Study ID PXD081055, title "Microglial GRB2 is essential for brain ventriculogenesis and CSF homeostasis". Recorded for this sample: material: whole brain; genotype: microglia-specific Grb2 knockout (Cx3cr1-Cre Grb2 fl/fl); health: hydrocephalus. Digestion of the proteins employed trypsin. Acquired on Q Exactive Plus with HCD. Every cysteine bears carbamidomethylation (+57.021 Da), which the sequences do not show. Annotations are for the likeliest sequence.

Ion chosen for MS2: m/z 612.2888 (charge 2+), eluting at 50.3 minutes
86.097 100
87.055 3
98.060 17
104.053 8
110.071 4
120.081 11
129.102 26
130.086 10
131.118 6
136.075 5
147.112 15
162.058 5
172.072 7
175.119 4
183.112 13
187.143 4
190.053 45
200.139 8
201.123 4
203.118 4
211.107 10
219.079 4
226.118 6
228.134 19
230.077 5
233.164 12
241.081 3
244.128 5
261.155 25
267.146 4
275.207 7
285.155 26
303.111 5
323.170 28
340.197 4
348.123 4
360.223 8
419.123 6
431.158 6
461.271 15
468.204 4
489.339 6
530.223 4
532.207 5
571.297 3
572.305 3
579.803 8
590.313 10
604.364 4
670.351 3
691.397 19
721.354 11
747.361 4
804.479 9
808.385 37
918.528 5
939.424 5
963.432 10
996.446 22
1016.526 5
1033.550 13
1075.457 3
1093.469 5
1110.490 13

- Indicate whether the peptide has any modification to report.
  No.

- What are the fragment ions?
  147.112 is y1 | 261.155 is y2 | 360.223 is y3 | 461.271 is y4 | 590.313 is y5 | 721.354 is y6 | 808.385 is y7 | 939.424 is y8 | 996.446 is y9 | 1110.490 is y10 | 228.134 is b2 | 285.155 is b3 | 963.432 is b9 | 129.102 is y1-H2O | 130.086 is y1-NH3 | 244.128 is y2-NH3 | 572.305 is y5-H2O | 1093.469 is y10-NH3 | 211.107 is b2-NH3 | 267.146 is b3-H2O | 200.139 is a2 | 172.072 is int NG | 183.112 is int TV-H2O | 201.123 is int TV | 219.079 is int MS | 303.111 is int NGM | 348.123 is int SME | 86.097 is immonium L/I | 87.055 is immonium N | 104.053 is immonium M

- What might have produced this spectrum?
  INGMSMETVNK
P(correct): 99%
Next best: none in contention

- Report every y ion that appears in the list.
  y1, y2, y3, y4, y5, y6, y7, y8, y9 and y10.

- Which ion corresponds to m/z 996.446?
  m/z 996.446 = y9; the last 9 residues (GMSMETVNK), charge 1+.

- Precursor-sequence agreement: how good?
  The error is -4.5 ppm relative to the theoretical m/z of 612.2916.